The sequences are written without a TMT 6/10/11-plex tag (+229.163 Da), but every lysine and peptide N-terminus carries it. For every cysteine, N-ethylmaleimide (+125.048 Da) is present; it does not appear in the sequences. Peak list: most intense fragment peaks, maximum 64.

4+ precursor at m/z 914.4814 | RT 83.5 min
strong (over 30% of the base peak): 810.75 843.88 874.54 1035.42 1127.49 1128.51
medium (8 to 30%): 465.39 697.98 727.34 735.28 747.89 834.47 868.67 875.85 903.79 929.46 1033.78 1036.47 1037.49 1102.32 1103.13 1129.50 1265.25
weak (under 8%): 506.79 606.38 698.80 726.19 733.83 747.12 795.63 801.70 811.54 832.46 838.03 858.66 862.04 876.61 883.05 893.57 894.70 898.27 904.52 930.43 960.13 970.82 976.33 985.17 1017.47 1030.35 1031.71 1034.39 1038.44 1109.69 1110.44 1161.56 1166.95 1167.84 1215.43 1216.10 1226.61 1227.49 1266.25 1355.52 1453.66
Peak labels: 606.38 (y6), 735.28 (y7 +E), 832.46 (y8 +P), 929.46 (y9 +P), 465.39 (y9^2), 1030.35 (y10 +T), 1127.49 (y11 +P), 1226.61 (y12 +V), 1355.52 (y13 +E), 727.34 (y14^2 +P), 1161.56 (y19^2), 874.54 (y22^3 +PNS), 1035.42 (b6), 1033.78 (b13^2), 1102.32 (b14^2 +H), 810.75 (b16^3 +PE), 875.85 (b18^3 +VP), 843.88 (b17^3 or y16-18^2), 930.43 (y9 isotope), 1036.47 (b6 isotope), 1128.51 (y11 isotope), 1227.49 (y12 isotope)
Peptide: VYLWEDPNSKLFDHPEVPTPPESASVSR (confident, 99%)
Mods: only the fixed ones
Elemental formula: C161[13C]8H254N38[15N]2O50
Monoisotopic mass: 3653.8772 Da
Precursor error: +5.3 ppm
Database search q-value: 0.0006
From protein: Fatty acid synthase (Fasn, P19096)
Position in protein: 958-985
Stretches of unproven order: V1-D6, P7-S9, K10-D13, S23-R28

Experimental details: Derived from Mus musculus. Protein digestion was performed with trypsin. Tandem mass spectra were obtained on LTQ Orbitrap Velos by means of CID fragmentation. Fragment tolerance: 0.5 m/z.